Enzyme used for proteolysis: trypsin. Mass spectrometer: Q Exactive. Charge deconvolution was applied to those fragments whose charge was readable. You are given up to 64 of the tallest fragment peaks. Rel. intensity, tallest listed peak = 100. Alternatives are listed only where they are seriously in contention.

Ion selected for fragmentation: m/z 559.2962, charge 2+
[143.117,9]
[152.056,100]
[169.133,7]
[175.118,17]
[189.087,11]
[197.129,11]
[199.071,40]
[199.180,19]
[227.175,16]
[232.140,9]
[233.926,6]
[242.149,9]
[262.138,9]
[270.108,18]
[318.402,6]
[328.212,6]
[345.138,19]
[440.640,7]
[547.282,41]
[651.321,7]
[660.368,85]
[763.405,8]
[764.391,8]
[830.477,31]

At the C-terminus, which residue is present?
Arginine, symbol R.

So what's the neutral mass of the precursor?
Subtract 1.00728 from the m/z and multiply the result by 2: 1116.578 Da.

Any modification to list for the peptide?
No, none to report.

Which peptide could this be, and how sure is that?
DTAGIISVEGR
Probability correct: 99%

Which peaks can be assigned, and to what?
y1 at 175.118; y2 at 232.140; y5 at 547.282; y6 at 660.368; y8 at 830.477; b4 at 345.138; b2-H2O at 199.071; b3-H2O at 270.108; a2 at 189.087; II-CO internal at 199.180; II internal at 227.175; AGI internal at 242.149